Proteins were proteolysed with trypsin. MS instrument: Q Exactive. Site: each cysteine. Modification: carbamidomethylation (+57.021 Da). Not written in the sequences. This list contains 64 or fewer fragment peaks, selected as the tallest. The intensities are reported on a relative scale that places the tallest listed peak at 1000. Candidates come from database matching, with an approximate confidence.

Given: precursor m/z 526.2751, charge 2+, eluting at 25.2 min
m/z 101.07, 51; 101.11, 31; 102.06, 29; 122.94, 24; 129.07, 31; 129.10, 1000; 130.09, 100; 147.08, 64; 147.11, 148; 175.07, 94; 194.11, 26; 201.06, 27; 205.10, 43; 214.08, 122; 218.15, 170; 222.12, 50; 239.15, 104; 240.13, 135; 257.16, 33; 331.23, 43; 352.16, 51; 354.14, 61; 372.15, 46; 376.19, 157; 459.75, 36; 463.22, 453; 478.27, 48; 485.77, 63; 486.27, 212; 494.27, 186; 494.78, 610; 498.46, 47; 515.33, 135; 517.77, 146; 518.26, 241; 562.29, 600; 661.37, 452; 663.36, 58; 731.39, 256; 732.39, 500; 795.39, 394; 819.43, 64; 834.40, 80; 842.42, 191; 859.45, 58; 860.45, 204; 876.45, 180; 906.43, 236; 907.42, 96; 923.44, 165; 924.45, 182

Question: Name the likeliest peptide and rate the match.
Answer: KQSETM(+15.99)LAK 0.99

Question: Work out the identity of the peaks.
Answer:
imm. Q 101.07
a1+ 101.11
imm. E 102.06
y1-H2O+ 129.10
y1-NH3+ 130.09
y1+ 147.11
y2+ 218.15
b2-H2O+ 239.15
b2-NH3+ 240.13
b2+ 257.16
y3+ 331.23
b6-H2O++ 352.16
y4+ 478.27
parent-CH4SO++ 494.27
parent-NH3++ 517.77
y5-NH3+ 562.29
y7-CH4SO+ 731.39
y7+ 795.39
b7+ 834.40
y8-CH4SO+ 859.45
y8-NH3+ 906.43
y8+ 923.44

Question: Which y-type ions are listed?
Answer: y1, y2, y3, y4, y7 and y8.